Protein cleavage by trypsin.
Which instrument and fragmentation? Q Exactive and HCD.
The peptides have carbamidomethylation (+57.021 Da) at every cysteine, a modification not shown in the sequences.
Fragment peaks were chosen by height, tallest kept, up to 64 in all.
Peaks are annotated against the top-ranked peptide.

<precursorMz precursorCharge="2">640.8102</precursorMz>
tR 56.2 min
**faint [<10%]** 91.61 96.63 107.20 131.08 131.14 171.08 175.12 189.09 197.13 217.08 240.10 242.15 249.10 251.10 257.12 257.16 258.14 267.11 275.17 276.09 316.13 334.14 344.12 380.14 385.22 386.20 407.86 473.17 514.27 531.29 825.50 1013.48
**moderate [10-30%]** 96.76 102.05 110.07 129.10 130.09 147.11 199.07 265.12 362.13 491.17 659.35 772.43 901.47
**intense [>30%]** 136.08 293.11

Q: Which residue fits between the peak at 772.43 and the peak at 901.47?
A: Peak-to-peak difference 129.04; matches glutamate (E), residue mass 129.04.

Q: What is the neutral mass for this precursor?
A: Taking the proton mass 1.00728 off the m/z and then multiplying by 2 gives 1279.606 Da.

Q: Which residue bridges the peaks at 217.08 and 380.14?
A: The two peaks differ by 163.06; this matches tyrosine (Y), residue mass 163.06.

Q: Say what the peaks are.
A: 147.11 [y1], 275.17 [y2], 531.29 [y4], 659.35 [y5], 772.43 [y6], 901.47 [y7], 217.08 [b2], 380.14 [b3], 129.10 [y1-H2O], 130.09 [y1-NH3], 257.16 [y2-H2O], 258.14 [y2-NH3], 385.22 [y3-H2O], 386.20 [y3-NH3], 514.27 [y4-NH3], 199.07 [b2-H2O], 362.13 [b3-H2O], 491.17 [b4-H2O], 102.05 [a1], 189.09 [a2], 242.15 [LQ internal], 251.10 [SY internal], 257.12 [QQ internal], 265.12 [YE-CO internal], 293.11 [YE internal], 136.08 [imm(Y)]

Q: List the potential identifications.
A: ESYELQQQQK
Assignment confidence: high

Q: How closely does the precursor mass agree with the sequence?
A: A theoretical m/z of 640.8095 puts the error at +1.1 ppm.